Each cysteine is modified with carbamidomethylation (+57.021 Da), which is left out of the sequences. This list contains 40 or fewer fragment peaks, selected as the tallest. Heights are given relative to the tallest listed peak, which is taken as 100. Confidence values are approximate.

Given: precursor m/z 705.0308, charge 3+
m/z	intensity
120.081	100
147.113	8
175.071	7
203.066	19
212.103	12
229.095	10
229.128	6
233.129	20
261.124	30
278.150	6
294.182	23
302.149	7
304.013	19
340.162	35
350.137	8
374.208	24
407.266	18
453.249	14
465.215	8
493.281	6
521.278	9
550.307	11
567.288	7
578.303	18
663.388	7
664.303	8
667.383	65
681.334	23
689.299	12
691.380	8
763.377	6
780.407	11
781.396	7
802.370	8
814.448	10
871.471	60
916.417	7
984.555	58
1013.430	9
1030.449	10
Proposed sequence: SDFPNQINNVLGFPYIFK 0.99
Chemical formula: C101H145N23O27
Precursor mass error: +1.2 ppm
Intensity explained: 82%
Cleavages seen: 11 of 17
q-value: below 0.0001
Precursor neutral mass: 2112.071 Da
Residues the ladder does not order: S1-D2, P4-I7, N9-V10, P14-Y15
Fragment ions: 147.11 (y1); 294.18 (y2); 407.27 (y3); 667.38 (y5); 814.45 (y6); 871.47 (y7); 984.56 (y8); 203.07 (b2); 350.14 (b3); 802.37 (b7); 916.42 (b8); 1013.43 (b9-NH3); 175.07 (a2); 212.10 (PN internal); 229.10 (NN internal); 233.13 (PY-CO internal); 261.12 (PY internal); 302.15 (GFP internal); 340.16 (PNQ internal); 374.21 (PYI internal); 453.25 (PNQI internal); 465.22 (GFPY internal); 521.28 (FPYI internal); 567.29 (PNQIN internal); 681.33 (PNQINN internal); 120.08 (immonium F)

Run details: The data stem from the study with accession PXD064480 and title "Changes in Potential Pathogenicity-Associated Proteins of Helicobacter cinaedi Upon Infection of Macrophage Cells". The sample was obtained from Helicobacter cinaedi CCUG 18818 = ATCC BAA-847. The sample: strain: ATCC BAA-847. Proteolysis was carried out with trypsin. Measurements were performed with Q Exactive HF as the instrument.